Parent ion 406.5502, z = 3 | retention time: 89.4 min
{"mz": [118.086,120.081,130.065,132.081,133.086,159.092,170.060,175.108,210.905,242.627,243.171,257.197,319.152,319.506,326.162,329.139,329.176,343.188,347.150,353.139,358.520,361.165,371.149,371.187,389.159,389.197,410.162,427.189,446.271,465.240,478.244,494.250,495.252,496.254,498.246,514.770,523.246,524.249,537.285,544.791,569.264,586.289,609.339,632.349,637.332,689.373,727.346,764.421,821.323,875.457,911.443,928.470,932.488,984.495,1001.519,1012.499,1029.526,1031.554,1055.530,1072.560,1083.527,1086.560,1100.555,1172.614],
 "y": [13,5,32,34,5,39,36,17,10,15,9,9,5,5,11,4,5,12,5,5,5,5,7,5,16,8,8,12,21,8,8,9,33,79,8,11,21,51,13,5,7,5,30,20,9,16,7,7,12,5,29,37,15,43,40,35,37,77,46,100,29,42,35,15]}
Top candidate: WRWGWRTAV, probability 99%
PTMs: none
Error: +2.8 ppm
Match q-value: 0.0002
Precursor neutral mass: 1216.629 Da
Marked peaks: 118.086 [y1+], 446.271 [y4+], 632.349 [y5+], 689.373 [y6+], 875.457 [y7+], 1031.554 [y8+], 343.188 [b2+], 586.289 [b4+], 928.470 [b6+], 1029.526 [b7+], 1100.555 [b8+], 326.162 [b2-NH3+], 569.264 [b4-NH3+], 911.443 [b6-NH3+], 1012.499 [b7-NH3+], 1083.527 [b8-NH3+], 1001.519 [a7+], 1072.560 [a8+], 159.092 [imm(W)]

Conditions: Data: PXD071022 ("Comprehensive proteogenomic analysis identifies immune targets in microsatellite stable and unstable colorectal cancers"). Species: Homo sapiens. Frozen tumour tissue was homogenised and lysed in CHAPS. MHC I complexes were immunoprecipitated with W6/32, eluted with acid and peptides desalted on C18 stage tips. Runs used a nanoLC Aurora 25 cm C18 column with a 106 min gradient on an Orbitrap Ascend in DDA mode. Conditions of this sample: material: primary tumor tissue (colon); clinical group: colorectal adenocarcinoma; extract: HLA class I peptides (W6/32 immunoprecipitation). The peptides were analyzed without enzymatic digestion. Instrument = Orbitrap Ascend.